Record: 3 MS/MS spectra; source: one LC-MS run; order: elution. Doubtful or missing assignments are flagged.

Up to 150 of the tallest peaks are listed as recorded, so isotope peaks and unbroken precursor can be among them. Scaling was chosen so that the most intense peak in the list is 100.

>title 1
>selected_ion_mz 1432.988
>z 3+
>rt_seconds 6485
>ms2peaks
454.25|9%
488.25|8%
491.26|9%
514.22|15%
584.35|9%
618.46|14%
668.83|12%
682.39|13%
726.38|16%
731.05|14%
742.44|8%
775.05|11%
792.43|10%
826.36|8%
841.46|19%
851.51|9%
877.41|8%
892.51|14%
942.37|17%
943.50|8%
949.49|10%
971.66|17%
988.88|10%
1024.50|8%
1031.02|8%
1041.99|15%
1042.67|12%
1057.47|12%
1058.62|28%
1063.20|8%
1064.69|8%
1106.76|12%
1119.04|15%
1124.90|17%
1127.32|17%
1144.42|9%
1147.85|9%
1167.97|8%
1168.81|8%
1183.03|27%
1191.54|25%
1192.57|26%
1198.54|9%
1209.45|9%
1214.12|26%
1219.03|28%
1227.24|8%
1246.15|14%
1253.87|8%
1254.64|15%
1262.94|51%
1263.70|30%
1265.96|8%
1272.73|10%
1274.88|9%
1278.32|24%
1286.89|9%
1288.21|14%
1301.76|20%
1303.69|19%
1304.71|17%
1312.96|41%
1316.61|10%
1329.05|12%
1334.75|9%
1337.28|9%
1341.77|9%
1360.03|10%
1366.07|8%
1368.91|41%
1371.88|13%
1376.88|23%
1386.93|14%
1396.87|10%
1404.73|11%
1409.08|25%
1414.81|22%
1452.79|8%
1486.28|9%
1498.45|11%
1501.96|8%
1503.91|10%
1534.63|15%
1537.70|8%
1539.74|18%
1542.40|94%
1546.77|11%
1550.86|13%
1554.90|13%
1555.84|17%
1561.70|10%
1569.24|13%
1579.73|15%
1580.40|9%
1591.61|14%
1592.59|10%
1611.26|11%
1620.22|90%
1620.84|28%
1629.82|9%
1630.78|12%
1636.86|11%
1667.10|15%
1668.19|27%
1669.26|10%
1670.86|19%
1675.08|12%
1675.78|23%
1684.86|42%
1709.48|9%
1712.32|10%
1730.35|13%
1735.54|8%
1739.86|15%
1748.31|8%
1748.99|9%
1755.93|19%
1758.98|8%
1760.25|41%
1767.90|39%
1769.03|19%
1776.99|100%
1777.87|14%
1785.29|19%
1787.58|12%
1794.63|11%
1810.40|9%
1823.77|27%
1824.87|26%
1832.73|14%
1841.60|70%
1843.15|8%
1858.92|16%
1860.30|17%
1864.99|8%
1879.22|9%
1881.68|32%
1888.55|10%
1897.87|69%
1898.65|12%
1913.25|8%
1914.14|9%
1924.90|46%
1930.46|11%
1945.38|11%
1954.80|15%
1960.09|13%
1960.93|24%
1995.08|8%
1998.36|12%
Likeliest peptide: M[Oxidation]ADAILEGQQGVSNEEVAAEQNIDLDEKEKSEETEATEE isolated at M+2
Assignment confidence: low, 55%
Other contenders: nothing close
Assignments:
  1024.50 y9
  1881.68 y16
  1995.08 y17
  1119.04 y19(2+)
  1219.03 y21(2+)
  1254.64 y22(2+)
  1368.91 y24(2+)
  1675.78 y30(2+)
  1739.86 y31(2+)
  1767.90 y32(2+)
  1832.73 y33(2+)
  1316.61 b13
  1858.92 b18
  742.44 b7-H2O
  1312.96 b25-H2O(2+)

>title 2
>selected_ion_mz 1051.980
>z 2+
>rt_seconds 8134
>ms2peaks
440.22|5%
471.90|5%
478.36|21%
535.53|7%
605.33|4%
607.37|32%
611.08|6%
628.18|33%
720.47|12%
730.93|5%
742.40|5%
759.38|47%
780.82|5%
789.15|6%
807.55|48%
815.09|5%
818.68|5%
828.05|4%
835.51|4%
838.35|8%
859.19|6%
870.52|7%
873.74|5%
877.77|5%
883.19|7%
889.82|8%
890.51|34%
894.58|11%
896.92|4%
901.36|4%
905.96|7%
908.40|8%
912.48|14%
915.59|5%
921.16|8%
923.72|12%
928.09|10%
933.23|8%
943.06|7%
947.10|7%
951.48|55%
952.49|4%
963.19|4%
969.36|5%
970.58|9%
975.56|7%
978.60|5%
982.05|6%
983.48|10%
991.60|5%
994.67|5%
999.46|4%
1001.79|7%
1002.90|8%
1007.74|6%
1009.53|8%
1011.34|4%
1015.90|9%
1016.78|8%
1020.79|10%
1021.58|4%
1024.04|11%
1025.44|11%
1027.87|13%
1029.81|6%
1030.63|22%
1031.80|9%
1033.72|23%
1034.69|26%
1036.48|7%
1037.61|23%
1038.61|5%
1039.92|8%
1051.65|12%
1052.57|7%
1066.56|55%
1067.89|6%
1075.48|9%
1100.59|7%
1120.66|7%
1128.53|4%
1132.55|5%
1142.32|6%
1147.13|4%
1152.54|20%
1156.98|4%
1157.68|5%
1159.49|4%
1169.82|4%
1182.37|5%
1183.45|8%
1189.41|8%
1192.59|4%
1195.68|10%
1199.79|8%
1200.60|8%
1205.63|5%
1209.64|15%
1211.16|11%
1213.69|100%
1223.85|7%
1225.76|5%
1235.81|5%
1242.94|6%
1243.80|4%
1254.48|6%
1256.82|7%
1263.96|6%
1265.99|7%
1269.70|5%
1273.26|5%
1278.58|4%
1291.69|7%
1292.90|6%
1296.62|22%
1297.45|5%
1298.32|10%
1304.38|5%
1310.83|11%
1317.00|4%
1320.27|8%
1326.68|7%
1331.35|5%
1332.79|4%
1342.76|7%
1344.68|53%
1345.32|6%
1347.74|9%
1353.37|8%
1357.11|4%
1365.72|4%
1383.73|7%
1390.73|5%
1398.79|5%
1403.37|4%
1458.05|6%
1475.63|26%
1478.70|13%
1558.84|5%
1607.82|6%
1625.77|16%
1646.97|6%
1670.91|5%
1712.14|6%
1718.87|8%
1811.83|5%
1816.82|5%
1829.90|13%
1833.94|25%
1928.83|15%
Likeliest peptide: [Carbamidomethyl]-VLDNEMMFDGSSIEGFVR
Assignment confidence: moderate, 75%
Other contenders: nothing close
Assignments:
  478.36 y4
  607.37 y5
  720.47 y6
  807.55 y7
  894.58 y8
  951.48 y9
  1066.56 y10
  1213.69 y11
  1344.68 y12
  1475.63 y13
  1718.87 y15
  1833.94 y16
  628.18 b5
  759.38 b6
  890.51 b7
  1037.61 b8
  1152.54 b9
  1209.64 b10
  1296.62 b11
  1383.73 b12
  1625.77 b14
  1829.90 b16
  1928.83 b17
  1195.68 y11-H2O
  1326.68 y12-H2O
  1816.82 y16-NH3
  742.40 b6-NH3
  1192.59 b10-NH3
  1278.58 b11-H2O
  1365.72 b12-H2O
  1478.70 b13-H2O
  1607.82 b14-H2O
  1811.83 b16-H2O
  1009.53 a8
  952.49 y9+i
  1038.61 b8+i
  1297.45 b11+i

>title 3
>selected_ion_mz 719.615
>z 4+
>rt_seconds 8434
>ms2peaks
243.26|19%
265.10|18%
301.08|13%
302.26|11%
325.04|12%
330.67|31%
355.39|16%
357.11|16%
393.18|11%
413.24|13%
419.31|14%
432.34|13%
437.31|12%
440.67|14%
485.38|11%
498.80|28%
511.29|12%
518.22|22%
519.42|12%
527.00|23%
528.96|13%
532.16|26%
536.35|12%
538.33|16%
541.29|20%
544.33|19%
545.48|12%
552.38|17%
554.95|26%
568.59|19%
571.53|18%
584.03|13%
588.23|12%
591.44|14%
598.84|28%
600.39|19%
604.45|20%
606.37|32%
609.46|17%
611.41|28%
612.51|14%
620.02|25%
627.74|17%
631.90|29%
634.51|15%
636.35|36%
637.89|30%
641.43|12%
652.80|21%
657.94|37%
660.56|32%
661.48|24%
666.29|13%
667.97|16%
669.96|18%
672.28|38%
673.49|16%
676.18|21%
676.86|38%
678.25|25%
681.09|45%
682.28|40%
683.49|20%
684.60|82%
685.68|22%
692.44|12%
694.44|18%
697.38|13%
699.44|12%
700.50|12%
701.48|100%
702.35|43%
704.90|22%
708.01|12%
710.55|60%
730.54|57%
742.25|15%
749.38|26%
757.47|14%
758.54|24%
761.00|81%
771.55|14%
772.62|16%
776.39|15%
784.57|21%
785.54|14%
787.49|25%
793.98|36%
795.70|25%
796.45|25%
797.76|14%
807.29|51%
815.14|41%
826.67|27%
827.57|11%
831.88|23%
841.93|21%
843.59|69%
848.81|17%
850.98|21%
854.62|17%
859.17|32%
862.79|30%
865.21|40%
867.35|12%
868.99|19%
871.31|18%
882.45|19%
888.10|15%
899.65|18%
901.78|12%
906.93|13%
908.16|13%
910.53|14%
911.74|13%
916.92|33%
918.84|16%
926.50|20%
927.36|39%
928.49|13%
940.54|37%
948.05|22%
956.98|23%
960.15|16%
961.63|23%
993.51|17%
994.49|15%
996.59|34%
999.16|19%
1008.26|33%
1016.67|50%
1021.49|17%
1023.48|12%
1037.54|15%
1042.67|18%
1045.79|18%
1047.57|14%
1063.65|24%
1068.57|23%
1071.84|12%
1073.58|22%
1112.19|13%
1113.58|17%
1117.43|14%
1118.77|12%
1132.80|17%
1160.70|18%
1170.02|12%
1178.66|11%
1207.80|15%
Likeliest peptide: IIFNEIIPDSFAYINEPTQENLER[Label:13C(6)15N(4)]
Assignment confidence: high, 90%
Other contenders: nothing close
Assignments:
  541.29 y4
  899.65 y7
  996.59 y8
  758.54 y12(2+)
  793.98 y13(2+)
  1073.58 y18(2+)
  730.54 b6
  843.59 b7
  681.09 b12(2+)
  940.54 b8 or b16(2+)

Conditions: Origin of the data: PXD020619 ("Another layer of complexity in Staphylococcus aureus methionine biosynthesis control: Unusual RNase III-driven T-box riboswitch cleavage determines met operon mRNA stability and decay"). The sample originates from Staphylococcus aureus subsp. aureus str. Newman. Cleaved with trypsin. Fragmentation method: CID. Fragment masses are of low resolution, good to about 0.5 m/z.